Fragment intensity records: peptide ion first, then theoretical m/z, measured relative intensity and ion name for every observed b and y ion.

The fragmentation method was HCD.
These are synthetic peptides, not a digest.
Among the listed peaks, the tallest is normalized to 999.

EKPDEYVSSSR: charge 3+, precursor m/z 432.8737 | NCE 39
175.119 198 y1
258.145 104 b2
262.151 89 y2
349.183 186 y3
431.203 3 b7^2
436.215 999 y4
470.225 21 b4
535.283 222 y5
599.267 57 b5
698.347 27 y6
762.330 27 b6
827.389 4 y7
942.416 5 y8

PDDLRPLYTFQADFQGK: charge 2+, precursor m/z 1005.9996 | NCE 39
147.113 305 y1
204.134 999 y2
213.087 162 b2
328.114 485 b3
332.193 217 y3
441.198 90 b4
479.261 343 y4
485.753 79 b8^2
536.277 140 b9^2
594.288 90 y5
597.299 540 b5
665.325 63 y6
673.841 74 b11^2
807.436 222 b7
940.452 64 y8
970.499 372 b8
1041.500 54 y9
1071.547 277 b9
1218.615 245 b10
1346.674 146 b11
1417.711 79 b12
1532.738 564 b13

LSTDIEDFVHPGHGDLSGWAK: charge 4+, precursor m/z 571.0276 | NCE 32
147.113 253 y1
201.123 964 b2
218.150 146 y2
302.171 46 b3
404.229 43 y3
417.198 71 b4
421.207 41 y12^3
461.251 63 y4
485.741 106 y9^2
503.253 92 y14^3
514.251 69 y10^2
541.595 65 y15^3
548.283 139 y5
562.778 605 y11^2
578.609 167 b16^3
579.277 79 b10^2
584.609 43 y16^3
622.304 282 y17^3
631.307 420 y12^2
660.646 54 y18^3
661.367 166 y6
680.841 170 y13^2
694.329 51 y19^3
723.340 56 y20^3
754.376 263 y14^2
811.889 706 y15^2
833.415 162 y8
867.410 251 b16^2
876.410 999 y16^2
932.952 359 y17^2
970.474 80 y9
990.466 286 y18^2
1027.496 86 y10
1124.548 619 y11
1261.607 62 y12

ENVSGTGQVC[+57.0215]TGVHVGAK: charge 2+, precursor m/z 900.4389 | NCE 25
244.093 610 b2
275.171 547 y3
343.161 274 b3
511.299 330 y5
667.389 289 y7
729.362 999 y15^2
778.896 346 y16^2
872.411 367 b9
928.467 721 y9
1027.535 469 y10
1212.615 813 y12
1370.685 499 y14
1457.717 733 y15
1525.706 370 b15

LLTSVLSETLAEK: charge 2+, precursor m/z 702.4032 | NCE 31
147.113 581 y1
227.175 999 b2
328.223 174 b3
347.193 130 y3
460.277 144 y4
514.324 80 b5
561.324 173 y5
589.319 59 y11^2
690.367 165 y6
777.399 808 y7
890.483 901 y8
989.551 227 y9
1076.583 370 y10
1177.631 663 y11

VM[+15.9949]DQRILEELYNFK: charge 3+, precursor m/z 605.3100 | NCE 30
147.113 229 y1
247.111 166 b2
294.181 196 y2
323.652 172 b5^2
362.138 64 b3
380.195 163 b6^2
408.224 202 y3
436.737 43 b7^2
501.258 89 b8^2
565.779 108 b9^2
571.287 283 y4
622.321 68 b10^2
662.867 53 y10^2
684.372 224 y5
726.896 595 y11^2
759.382 143 b6
784.409 999 y12^2
813.414 208 y6
857.927 783 y13^2
872.466 72 b7
942.457 289 y7
1001.508 53 b8
1055.541 88 y8
1130.551 65 b9
1243.635 40 b10

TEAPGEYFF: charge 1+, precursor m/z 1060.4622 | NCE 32
166.086 51 y1
231.098 410 b2
302.135 328 b3
313.155 323 y2
456.209 47 b5
476.218 66 y3
585.251 167 b6
605.261 17 y4
748.315 151 b7
759.335 999 y6
830.372 167 y7
895.383 37 b8

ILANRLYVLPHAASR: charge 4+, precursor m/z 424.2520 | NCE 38
175.119 232 y1
227.175 69 b2
262.151 42 y2
271.146 622 y5^2
284.682 15 b5^2
319.672 389 y6^2
333.188 223 y3
376.214 28 y7^2
376.217 28 y10^3
404.225 999 y4
472.290 13 b8^2
489.944 30 y13^3
527.639 11 y14^3
541.284 559 y5
568.357 101 b5
638.337 995 y6
641.873 7 y11^2
698.894 12 y12^2
734.413 47 y13^2
751.421 70 y7
844.504 10 b7
850.489 15 y8
943.572 157 b8
1013.553 11 y9

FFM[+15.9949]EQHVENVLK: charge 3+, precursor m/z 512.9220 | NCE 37
147.113 999 y1
260.197 692 y2
295.144 175 b2
359.265 93 y3
418.673 48 b6^2
419.743 210 y7^2
468.208 16 b7^2
473.308 202 y4
483.772 29 y8^2
532.729 52 b8^2
548.293 77 y9^2
571.222 22 b4
602.351 426 y5
621.811 236 y10^2
695.345 122 y11^2
699.281 28 b5
701.419 384 y6
838.478 383 y7
935.408 32 b7
966.537 87 y8
1064.451 39 b8
1095.579 112 y9
1178.494 63 b9

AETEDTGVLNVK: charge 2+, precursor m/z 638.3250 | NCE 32
147.113 561 y1
201.087 999 b2
246.181 196 y2
302.135 327 b3
360.224 257 y3
473.308 414 y4
572.377 89 y5
629.398 426 y6
730.446 417 y7
845.473 658 y8
974.515 374 y9
1075.563 517 y10

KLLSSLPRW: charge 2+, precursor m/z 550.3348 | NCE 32
205.097 13 y1
242.186 172 b2
355.270 140 b3
361.198 11 y2
373.203 1 y6^2
429.745 4 y7^2
442.302 33 b4
448.290 39 b8^2
458.251 167 y3
529.334 16 b5
571.335 73 y4
642.419 24 b6
658.367 195 y5
739.471 3 b7
745.399 631 y6
858.483 999 y7
971.567 429 y8

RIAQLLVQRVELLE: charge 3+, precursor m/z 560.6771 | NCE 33
148.060 344 y1
235.148 11 b4^2
261.145 119 y2
270.192 4 b2
291.690 15 b5^2
341.230 9 b3
348.232 16 b6^2
374.229 8 y3
397.766 6 b7^2
469.288 98 b4
539.846 64 b9^2
582.372 173 b5
589.380 30 b10^2
653.901 999 b11^2
695.456 80 b6
710.443 858 b12^2
758.441 29 y6
766.985 464 b13^2
794.525 16 b7
886.499 60 y7
922.583 4 b8
985.568 74 y8
1098.652 9 y9
1419.879 2 b12

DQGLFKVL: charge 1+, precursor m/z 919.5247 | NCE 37
231.170 12 y2
244.093 444 b2
301.114 999 b3
359.265 62 y3
414.198 127 b4
506.334 11 y4
561.267 24 b5
788.430 39 b7